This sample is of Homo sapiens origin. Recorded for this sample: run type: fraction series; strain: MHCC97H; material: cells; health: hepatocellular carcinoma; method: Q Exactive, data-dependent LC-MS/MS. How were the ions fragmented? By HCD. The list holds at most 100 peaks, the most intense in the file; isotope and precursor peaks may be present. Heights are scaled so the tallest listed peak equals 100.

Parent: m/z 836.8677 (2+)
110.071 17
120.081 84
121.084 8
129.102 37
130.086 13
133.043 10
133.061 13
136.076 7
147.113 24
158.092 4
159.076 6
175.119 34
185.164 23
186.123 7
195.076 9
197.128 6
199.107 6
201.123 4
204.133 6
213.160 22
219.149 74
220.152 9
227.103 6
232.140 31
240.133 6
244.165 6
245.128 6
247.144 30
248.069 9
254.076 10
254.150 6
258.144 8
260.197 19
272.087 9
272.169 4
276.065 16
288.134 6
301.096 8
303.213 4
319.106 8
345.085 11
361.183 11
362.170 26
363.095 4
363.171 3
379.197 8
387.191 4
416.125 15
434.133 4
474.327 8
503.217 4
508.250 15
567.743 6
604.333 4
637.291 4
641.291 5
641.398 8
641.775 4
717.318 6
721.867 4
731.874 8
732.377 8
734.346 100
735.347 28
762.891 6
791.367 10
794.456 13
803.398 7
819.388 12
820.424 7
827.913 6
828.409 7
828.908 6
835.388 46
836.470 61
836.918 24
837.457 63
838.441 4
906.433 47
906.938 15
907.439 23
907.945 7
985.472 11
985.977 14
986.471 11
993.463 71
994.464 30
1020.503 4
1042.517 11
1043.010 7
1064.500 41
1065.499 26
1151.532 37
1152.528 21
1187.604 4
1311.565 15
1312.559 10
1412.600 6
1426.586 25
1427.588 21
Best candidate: FVDC(cam)SASATPEFEGR
Estimated probability: 0.99
Modified residues: carbamidomethylation on C4; Elemental formula: C71H105N19O26S; Theoretical neutral mass: 1671.7199 Da; Error: +0.6 ppm; Explained intensity: 56%; Backbone bonds with an ion: 12 of 14; Source protein: Exosome complex component RRP42 (EXOSC7, Q15024); Protein positions: 82-96; Taxon: Homo sapiens; Residues the ladder does not order: F1-V2, A8-T9
Matched peaks: 175.119: y1+ | 232.140: y2+ | 361.183: y3+ | 508.250: y4+ | 637.291: y5+ | 734.346: y6+ | 906.433: y8+ | 993.463: y9+ | 1064.500: y10+ | 1151.532: y11+ | 1311.565: y12+ | 1426.586: y13+ | 247.144: b2+ | 362.170: b3+ | 158.092: y1-NH3+ | 717.318: y6-NH3+ | 219.149: a2+ | 159.076: int SA | 199.107: int TP | 227.103: int PE | 248.069: int C(cam)S | 276.065: int DC(cam) | 301.096: int C(cam)SA-H2O | 319.106: int C(cam)SA | 345.085: int DC(cam)S-H2O | 363.095: int DC(cam)S | 434.133: int DC(cam)SA | 120.081: imm(F) | 133.043: imm(C(cam)) | 121.084: imm(F) isotope | 220.152: a2+ isotope | 363.171: b3+ isotope | 735.347: y6+ isotope | 907.439: y8+ isotope | 994.464: y9+ isotope | 1065.499: y10+ isotope | 1152.528: y11+ isotope | 1312.559: y12+ isotope | 1427.588: y13+ isotope